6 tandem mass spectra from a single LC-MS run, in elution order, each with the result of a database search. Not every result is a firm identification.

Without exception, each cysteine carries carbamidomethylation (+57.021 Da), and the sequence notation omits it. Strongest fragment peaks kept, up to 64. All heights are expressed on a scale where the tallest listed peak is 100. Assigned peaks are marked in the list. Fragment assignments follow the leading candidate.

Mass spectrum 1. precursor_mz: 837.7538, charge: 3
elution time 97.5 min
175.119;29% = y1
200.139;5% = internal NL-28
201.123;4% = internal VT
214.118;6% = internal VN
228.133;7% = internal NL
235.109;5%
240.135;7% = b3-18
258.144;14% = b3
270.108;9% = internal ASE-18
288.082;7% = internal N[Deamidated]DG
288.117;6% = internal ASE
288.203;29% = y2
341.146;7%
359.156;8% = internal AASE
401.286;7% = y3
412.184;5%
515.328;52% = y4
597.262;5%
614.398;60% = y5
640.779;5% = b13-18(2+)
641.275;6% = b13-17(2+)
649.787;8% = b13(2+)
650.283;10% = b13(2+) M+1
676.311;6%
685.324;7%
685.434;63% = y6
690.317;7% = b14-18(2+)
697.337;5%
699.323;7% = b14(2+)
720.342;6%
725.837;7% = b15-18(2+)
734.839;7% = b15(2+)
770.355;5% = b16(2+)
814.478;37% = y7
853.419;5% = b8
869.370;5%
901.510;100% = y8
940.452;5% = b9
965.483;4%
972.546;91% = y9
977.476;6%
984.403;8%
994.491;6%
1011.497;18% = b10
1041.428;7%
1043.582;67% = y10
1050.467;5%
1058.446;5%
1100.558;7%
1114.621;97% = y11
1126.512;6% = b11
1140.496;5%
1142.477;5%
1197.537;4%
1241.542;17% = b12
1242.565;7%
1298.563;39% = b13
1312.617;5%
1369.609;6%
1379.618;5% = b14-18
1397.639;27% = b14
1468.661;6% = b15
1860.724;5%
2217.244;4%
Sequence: GVTPVHFDSAN[Deamidated]DGVAAASEAVNLLR, 0.99
Chemical formula: C108H171N31O38
Bond coverage: 18 of 24
Protein's organism: Escherichia coli
Measured neutral mass: 2510.240 Da

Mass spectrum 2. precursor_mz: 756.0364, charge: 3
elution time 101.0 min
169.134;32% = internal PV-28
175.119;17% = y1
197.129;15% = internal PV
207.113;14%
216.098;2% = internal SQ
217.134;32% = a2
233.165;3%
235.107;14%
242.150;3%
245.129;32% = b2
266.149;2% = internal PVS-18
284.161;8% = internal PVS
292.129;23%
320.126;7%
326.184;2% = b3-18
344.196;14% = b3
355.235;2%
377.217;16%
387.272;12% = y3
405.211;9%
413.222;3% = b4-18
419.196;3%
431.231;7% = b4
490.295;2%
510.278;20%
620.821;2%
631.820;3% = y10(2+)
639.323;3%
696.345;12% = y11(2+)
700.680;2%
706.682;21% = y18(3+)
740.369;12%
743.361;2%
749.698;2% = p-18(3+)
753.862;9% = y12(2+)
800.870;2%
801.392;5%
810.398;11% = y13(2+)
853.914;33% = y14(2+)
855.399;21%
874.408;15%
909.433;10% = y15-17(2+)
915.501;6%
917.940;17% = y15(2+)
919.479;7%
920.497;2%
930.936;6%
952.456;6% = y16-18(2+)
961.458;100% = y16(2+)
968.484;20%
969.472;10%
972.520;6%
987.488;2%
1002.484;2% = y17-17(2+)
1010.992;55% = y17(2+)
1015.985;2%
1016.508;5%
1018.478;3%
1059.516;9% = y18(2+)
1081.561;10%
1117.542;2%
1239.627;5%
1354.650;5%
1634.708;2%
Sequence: FPVSQSIDELMEACRDVIR as its M+1 isotope, 0.99
Chemical formula: C96H157N27O32S2
Bond coverage: 11 of 18
Protein's organism: Escherichia coli
Measured neutral mass: 2265.087 Da (M+1 peak)
Likely co-fragmented peptide: YAGLIFDMDGTILDTEPTHR, 3+, precursor 755.70. Ions: 235.11 b2; 292.13 b3; 405.21 b4; 510.28 y4; 639.32 y5; 740.37 y6; 855.40 y7; 968.48 y8; 1081.56 y9; 1239.63 y11

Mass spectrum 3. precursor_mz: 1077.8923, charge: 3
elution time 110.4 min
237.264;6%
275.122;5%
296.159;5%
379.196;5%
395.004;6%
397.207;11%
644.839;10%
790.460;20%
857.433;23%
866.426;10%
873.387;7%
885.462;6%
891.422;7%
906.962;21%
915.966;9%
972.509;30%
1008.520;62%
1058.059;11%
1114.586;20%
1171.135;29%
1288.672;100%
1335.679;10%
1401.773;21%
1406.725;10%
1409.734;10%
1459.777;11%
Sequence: none found
Measured neutral mass: 3230.655 Da

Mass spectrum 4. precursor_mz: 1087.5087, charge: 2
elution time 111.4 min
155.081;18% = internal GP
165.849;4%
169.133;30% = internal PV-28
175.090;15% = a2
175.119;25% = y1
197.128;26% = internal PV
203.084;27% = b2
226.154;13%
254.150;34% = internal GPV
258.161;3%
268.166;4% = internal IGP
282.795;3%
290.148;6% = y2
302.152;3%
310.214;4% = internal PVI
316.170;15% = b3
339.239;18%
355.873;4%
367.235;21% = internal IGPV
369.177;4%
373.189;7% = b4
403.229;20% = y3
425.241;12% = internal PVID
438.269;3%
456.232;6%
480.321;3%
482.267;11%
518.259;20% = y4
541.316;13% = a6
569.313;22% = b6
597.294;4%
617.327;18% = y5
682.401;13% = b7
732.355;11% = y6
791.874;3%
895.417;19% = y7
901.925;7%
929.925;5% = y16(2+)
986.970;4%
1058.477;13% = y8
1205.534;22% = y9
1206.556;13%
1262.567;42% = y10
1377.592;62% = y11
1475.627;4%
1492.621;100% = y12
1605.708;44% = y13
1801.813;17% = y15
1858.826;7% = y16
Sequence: MAIGPVIDN[Deamidated]GFYYDVDLDR, 0.99
Chemical formula: C98H144N22O32S
Bond coverage: 16 of 18
Protein's organism: Escherichia coli
Measured neutral mass: 2173.003 Da

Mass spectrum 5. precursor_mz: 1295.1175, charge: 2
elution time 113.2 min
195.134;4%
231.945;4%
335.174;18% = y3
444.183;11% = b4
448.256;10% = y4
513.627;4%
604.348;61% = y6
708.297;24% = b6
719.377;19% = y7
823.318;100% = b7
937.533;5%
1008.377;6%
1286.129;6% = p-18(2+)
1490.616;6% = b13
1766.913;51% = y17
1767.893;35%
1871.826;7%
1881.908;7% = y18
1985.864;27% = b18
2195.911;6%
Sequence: DRGDTYN[Deamidated]GQFFTSGPLIDGVLGMK, 0.90
Chemical formula: C114H173N29O38S
Bond coverage: 8 of 23
Protein's organism: Escherichia coli
Measured neutral mass: 2588.220 Da

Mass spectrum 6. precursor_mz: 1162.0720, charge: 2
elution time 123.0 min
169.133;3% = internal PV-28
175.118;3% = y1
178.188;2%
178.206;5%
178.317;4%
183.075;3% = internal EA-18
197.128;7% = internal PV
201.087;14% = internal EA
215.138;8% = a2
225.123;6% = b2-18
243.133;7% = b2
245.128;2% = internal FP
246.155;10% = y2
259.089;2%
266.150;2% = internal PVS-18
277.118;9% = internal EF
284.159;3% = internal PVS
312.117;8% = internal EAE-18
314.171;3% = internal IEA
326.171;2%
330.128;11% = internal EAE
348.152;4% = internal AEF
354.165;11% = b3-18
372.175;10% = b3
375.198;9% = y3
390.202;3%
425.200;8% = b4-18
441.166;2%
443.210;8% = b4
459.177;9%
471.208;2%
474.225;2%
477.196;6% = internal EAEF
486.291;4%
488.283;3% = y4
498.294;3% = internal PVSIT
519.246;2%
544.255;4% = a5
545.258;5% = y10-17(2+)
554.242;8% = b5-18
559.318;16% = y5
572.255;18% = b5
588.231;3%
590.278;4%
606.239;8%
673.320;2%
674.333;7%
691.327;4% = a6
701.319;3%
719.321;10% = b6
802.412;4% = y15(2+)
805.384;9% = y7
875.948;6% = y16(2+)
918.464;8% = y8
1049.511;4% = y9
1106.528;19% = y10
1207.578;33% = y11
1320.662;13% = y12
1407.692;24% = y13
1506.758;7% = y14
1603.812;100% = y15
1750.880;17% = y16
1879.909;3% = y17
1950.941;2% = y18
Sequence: EIEAEFPVSITGMLMDAIEAR as its M+1 isotope, 0.99
Chemical formula: C101H164N24O34S2
Bond coverage: 18 of 20
Protein's organism: Escherichia coli
Measured neutral mass: 2322.129 Da (M+1 peak)

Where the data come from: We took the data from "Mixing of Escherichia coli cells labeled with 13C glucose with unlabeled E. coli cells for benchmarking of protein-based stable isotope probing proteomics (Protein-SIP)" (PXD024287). The biological material was derived from Escherichia coli. Sample details: strain: K-12; material: cell pellet; medium: M9 minimal medium with glucose. Enzyme used for proteolysis: trypsin. Fragmentation by HCD; spectra measured on Q Exactive Plus.